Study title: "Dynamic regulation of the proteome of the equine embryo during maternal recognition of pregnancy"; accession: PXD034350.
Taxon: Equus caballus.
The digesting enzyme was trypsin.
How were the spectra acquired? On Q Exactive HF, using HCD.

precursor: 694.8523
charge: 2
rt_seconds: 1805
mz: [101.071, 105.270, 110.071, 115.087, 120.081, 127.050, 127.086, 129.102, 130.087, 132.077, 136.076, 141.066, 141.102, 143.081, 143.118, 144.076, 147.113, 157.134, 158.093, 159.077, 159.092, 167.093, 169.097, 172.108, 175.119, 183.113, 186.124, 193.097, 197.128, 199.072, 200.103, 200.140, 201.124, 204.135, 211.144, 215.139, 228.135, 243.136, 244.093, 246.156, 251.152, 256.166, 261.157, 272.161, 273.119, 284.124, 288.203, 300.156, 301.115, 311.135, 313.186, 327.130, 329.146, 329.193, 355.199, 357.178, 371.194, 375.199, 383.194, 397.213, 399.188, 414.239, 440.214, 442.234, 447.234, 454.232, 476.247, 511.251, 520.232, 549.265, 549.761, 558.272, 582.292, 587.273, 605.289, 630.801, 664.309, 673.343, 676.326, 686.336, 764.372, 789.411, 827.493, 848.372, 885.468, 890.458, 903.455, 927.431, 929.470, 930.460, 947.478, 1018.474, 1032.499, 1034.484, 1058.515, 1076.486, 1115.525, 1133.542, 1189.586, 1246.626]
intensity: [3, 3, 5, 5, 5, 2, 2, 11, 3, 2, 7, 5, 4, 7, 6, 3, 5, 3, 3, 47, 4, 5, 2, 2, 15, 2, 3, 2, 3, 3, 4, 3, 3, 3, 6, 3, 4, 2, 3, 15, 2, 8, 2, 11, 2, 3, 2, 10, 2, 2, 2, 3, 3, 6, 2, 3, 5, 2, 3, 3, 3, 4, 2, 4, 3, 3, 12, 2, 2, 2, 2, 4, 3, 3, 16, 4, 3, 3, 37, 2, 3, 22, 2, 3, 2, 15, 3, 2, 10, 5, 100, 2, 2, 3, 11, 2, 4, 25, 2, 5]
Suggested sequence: AALE[Carbamidomethyl]GTLAETEAR, strong
Molecular formula: C57H97N17O23; Share of listed intensity explained: 65%; Bonds covered: 11 of 12; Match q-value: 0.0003; Taxon: Equus caballus; Residues whose order the peaks leave open: none
Peak labels: 947.478 = y9, 159.077 = internal GT, 676.326 = y6, 1133.542 = y10, 789.411 = y7, 605.289 = y5, 890.458 = y8, 246.156 = y2, 175.119 = y1, 476.247 = y4, 272.161 = internal GTL, 929.470 = y9-H2O, 300.156 = internal LE[Carbamidomethyl], 256.166 = b3, 143.081 = b2, 115.087 = a2, 1246.626 = y11, 141.066 = internal GT-H2O, 371.194 = internal ALE[Carbamidomethyl], 930.460 = y9-NH3, 442.234 = b4, 558.272 = y10-H2O 2+, 1115.525 = y10-H2O, 158.093 = y1-NH3, 582.292 = b6-H2O, 197.128 = internal TL-H2O, 215.139 = internal TL, 244.093 = internal E[Carbamidomethyl]G, 357.178 = internal LE[Carbamidomethyl]G, 587.273 = y5-H2O, 375.199 = y3, 686.336 = p-NH3 2+